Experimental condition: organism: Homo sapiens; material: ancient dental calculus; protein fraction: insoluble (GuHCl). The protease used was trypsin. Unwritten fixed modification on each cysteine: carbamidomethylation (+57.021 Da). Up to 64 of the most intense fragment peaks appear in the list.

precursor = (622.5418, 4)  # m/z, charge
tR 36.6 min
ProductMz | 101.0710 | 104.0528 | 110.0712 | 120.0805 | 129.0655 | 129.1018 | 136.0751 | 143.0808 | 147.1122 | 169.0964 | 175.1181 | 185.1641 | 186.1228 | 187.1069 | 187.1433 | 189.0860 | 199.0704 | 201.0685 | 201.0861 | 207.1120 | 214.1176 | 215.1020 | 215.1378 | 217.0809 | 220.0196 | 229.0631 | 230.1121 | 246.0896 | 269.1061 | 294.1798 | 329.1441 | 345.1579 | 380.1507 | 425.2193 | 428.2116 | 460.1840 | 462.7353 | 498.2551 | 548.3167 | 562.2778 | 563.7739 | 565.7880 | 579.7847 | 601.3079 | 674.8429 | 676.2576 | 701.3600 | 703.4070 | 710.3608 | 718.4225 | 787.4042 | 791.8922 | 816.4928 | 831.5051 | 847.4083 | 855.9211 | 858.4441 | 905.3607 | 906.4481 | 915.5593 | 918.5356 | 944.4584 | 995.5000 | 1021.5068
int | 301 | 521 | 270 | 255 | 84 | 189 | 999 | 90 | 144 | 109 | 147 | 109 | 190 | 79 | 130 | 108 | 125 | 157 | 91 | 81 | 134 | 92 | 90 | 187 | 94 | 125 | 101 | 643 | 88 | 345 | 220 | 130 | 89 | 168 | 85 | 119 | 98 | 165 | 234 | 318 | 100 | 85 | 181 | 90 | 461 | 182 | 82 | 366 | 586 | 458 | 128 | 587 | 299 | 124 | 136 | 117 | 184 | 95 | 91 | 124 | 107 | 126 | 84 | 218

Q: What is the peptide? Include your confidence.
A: MNVDTDTQYAFTRPVADHMFK (very strong, 99%)

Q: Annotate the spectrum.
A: 147.1122 y1; 294.1798 y2; 425.2193 y3; 562.2778 y4; 847.4083 y7; 944.4584 y8; 601.3079 y10²⁺; 674.8429 y11²⁺; 710.3608 y12²⁺; 791.8922 y13²⁺; 855.9211 y14²⁺; 906.4481 y15²⁺; 246.0896 b2; 345.1579 b3; 460.1840 b4; 676.2576 b6; 905.3607 b8; 129.1018 y1-H2O; 701.3600 y12-H2O²⁺; 229.0631 b2-NH3; 186.1228 int(NV-CO); 187.1069 int(VD-CO); 189.0860 int(DT-CO); 199.0704 int(DT-H2O); 214.1176 int(NV); 215.1020 int(VD); 217.0809 int(DT); 230.1121 int(TQ); 269.1061 int(HM); 329.1441 int(NVD); 101.0710 imm(Q); 104.0528 imm(M); 110.0712 imm(H); 120.0805 imm(F); 136.0751 imm(Y)

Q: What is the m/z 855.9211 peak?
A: m/z 855.9211 = y14²⁺; the last 14 residues (QYAFTRPVADHMFK), charge 2+.